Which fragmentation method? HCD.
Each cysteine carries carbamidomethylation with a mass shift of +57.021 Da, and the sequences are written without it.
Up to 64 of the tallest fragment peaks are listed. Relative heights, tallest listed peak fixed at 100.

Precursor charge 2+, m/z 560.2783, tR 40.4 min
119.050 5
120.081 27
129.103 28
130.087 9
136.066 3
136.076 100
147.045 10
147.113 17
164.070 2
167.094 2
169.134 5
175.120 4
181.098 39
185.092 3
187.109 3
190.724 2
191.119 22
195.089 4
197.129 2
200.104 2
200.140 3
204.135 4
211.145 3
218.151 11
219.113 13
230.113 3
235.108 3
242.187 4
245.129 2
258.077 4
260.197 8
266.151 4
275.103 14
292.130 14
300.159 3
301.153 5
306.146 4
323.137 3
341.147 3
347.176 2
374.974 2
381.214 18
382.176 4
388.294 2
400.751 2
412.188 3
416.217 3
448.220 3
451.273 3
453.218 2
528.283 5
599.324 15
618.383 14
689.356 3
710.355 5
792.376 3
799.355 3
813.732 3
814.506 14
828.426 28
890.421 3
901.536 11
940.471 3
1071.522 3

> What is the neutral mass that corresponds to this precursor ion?
It comes to 1118.542 Da, via (m/z − 1.00728) × 2.

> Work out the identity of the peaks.
m/z 147.11: y1 +K
m/z 218.15: y2 +A
m/z 381.21: y3 +Y
m/z 528.28: y4 +F
m/z 599.32: y5 +A
m/z 828.43: y7 +TQ
m/z 292.13: b2 +YQ
m/z 129.10: y1-H2O
m/z 130.09: y1-NH3
m/z 200.14: y2-H2O
m/z 710.36: y6-NH3
m/z 275.10: b2-NH3
m/z 191.12: int AF-CO
m/z 200.10: int QA
m/z 219.11: int AF
m/z 230.11: int QT
m/z 235.11: int YA
m/z 301.15: int TQA
m/z 382.18: int AFY
m/z 448.22: int TQAF
m/z 120.08: imm F
m/z 136.08: imm Y

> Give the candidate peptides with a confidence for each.
1. YQTQAFYAK | almost certain, 99%

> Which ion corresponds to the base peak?
The m/z 136.076 peak is imm Y, meaning the immonium ion of tyrosine.

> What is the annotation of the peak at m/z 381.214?
Ion y3 is the peak at m/z 381.214: the last 3 residues (YAK), charge 1+.

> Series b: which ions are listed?
b2.

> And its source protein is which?
Arrestin domain-containing protein 3 (ARRDC3, Q96B67), residues 229 to 237.